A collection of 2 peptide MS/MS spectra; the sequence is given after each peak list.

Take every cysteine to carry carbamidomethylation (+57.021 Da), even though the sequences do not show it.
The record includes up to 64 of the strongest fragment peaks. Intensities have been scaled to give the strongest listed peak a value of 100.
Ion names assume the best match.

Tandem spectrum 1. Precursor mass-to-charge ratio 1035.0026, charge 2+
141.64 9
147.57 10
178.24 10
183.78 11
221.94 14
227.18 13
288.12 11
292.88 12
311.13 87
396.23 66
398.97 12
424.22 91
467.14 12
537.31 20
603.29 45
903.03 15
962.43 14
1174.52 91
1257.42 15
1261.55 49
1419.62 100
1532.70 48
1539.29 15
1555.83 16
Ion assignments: 603.29 y5, 962.43 y8 +MID, 1174.52 y10 +PD, 1261.55 y11 +S, 1419.62 y13 +GT, 1532.70 y14 +L, 311.13 b3 +(pyro)-QQA, 424.22 b4 +I, 537.31 b5 +I, 396.23 a4
Match: (pyro)-QQAIILGTSPDMIDNAENR [high, 90%]
Monoisotopic mass: 2067.9895 Da; Backbone bonds with an ion: 8 of 18

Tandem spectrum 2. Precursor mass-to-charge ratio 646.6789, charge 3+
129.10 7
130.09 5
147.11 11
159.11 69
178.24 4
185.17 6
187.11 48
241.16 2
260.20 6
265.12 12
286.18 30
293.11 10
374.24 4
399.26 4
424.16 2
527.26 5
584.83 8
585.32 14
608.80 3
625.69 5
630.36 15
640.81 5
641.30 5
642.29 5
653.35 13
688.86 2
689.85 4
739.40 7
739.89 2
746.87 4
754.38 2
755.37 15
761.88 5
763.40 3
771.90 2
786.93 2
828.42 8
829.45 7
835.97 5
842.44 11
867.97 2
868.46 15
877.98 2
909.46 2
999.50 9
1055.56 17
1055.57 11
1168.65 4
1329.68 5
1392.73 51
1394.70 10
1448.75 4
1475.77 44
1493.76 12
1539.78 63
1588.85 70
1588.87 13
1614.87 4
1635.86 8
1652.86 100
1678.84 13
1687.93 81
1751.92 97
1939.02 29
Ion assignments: 147.11 y1 +K, 260.20 y2 +L, 374.24 y3 +N, 630.36 y6 +GQA, 842.44 y8 +PD, 1055.56 y10 +GR, 1168.65 y11 +L, 584.83 y11^2, 653.35 y12^2 +H, 1392.73 y13 +S, 1539.78 y14 +M(ox), 1652.86 y15 +L, 1751.92 y16 +V, 187.11 b2 +SV, 286.18 b3 +V, 399.26 b4 +L, 1493.76 b14, 1678.84 b16 +AN, 129.10 y1-18, 130.09 y1-17, 1475.77 y14-64, 761.88 y14-17^2, 1588.85 y15-64, 1687.93 y16-64, 159.11 a2
Match: SVVLM(ox)SHLGRPDGQANLK [very high, 99%]
Monoisotopic mass: 1937.0153 Da; Backbone bonds with an ion: 13 of 17

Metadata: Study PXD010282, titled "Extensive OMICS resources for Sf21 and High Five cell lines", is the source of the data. The study covers Spodoptera frugiperda and Trichoplusia ni. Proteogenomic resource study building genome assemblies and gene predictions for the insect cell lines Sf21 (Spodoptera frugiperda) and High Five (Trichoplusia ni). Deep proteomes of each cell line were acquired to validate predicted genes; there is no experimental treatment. Proteolysis was carried out with trypsin. Where isotope peaks gave a fragment's charge, it was converted to its singly charged m/z.